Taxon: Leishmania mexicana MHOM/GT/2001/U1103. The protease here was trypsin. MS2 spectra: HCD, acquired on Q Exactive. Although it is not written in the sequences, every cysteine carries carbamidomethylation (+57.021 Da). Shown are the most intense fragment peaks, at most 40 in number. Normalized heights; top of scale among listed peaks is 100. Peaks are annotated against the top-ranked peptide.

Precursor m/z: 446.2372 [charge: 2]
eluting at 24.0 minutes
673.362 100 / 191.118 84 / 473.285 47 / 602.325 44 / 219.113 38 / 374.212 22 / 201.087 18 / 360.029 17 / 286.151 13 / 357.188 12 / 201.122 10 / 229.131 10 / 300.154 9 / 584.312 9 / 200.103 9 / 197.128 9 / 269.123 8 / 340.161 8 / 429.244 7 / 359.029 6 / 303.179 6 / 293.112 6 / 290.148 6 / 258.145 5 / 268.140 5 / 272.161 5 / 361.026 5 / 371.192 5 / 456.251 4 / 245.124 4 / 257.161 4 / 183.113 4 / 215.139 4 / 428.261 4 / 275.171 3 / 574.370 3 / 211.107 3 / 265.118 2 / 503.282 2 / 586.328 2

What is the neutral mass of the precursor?
With 1.00728 as the proton mass, (m/z − 1.00728) × 2 = 890.460 Da.

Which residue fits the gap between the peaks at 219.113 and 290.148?
The gap is 71.035, which matches alanine (A), residue mass 71.037.

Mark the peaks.
y2 +QR 303.179, y3 +A 374.212, y4 +V 473.285, y5 +E 602.325, y6 +A 673.362, b2 +AF 219.113, b3 +A 290.148, y2-NH3 286.151, y3-NH3 357.188, y4-NH3 456.251, y5-H2O 584.312, a2 191.118, internal AQ 200.103, internal AE 201.087, internal AEV 300.154, internal AEVA 371.192

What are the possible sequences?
{"AFAEVAQR": "99%"}

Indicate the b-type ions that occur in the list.
b2 and b3.

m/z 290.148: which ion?
The ion at m/z 290.148 is b3, corresponding to the first 3 residues (AFA), charge 1+.

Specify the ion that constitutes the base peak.
m/z 673.362 represents y6, namely the last 6 residues (AEVAQR), charge 1+.

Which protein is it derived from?
Uncharacterized protein (LMXM_14_0120, E9APK6), residues 242 to 249.